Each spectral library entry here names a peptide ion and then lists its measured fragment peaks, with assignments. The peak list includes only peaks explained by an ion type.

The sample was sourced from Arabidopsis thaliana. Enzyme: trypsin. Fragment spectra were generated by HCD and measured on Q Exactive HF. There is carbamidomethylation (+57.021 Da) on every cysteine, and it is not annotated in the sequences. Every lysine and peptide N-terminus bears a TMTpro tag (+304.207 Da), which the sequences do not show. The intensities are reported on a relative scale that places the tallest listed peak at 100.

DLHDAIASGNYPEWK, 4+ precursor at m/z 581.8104
110.072 <13> imm. H
136.076 <73> imm. Y
159.092 <29> imm. W
199.108 <20> int(PE-CO)
227.103 <20> int(PE)
305.214 <21> intact tag
310.690 <8> y2-NH3 2+
335.696 <11> b3 2+
393.209 <76> b4 2+
420.242 <19> b1
428.728 <100> b5 2+
451.320 <78> y1
485.271 <25> b6 2+
520.789 <15> b7 2+
533.326 <12> b2
555.300 <8> b8-H2O 2+
637.399 <38> y2
649.837 <9> b10 2+
766.442 <13> y3
785.411 <10> b4
856.448 <9> b5
863.495 <9> y4
Match confidence: 99%

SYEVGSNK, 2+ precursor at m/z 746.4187
305.214 <48> intact tag
364.252 <11> a1
392.246 <53> b1
451.320 <40> y1
527.316 <13> a2
555.309 <24> b2
565.363 <27> y2
652.398 <23> y3
656.358 <21> a3
684.352 <100> b3
709.416 <81> y4
737.414 <8> prec-H2O 2+
755.426 <16> a4
783.420 <57> b4
808.484 <35> y5
840.443 <22> b5
927.473 <15> b6
937.527 <15> y6
1041.516 <17> b7
1100.594 <16> y7
Match confidence: 99%

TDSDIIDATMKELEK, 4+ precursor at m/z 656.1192
102.055 <6> imm. E
104.053 <5> imm. M
201.123 <4> int(DI-CO)
229.118 <8> int(DI)
305.214 <19> intact tag
451.319 <42> y1
521.288 <7> b2
562.351 <11> y2-H2O
564.349 <5> int(MK)
580.362 <28> y2
627.898 <7> y5 2+
665.397 <4> int(TMK)
723.346 <100> b4
822.487 <6> y4
836.430 <49> b5
836.973 <5> y9 2+
949.513 <5> b6
1064.541 <5> b7
Match confidence: 99%